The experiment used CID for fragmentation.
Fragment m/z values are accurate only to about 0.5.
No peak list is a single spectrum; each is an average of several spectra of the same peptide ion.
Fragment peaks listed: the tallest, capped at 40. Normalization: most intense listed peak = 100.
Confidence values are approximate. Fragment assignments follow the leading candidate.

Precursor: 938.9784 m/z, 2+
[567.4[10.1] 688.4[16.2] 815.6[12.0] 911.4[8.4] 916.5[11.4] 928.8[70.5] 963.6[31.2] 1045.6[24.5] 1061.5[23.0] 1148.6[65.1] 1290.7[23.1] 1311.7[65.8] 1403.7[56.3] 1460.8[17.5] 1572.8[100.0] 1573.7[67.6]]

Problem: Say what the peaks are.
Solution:
* 688.4 = y6
* 963.6 = y8
* 1061.5 = b6
* 1148.6 = y10
* 1311.7 = y11
* 1403.7 = b9

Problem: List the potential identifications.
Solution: (itraq8)-NFYANFQVDEIGR 99%

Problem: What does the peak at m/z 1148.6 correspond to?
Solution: The signal at m/z 1148.6 is annotated y10: the last 10 residues (ANFQVDEIGR), charge 1+.

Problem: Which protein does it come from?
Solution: ATP synthase subunit alpha, mitochondrial (ATPA, P92549), residues 20 to 32.

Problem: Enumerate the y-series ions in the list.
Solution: y6, y8, y10 and y11.

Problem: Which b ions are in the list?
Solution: b6 and b9.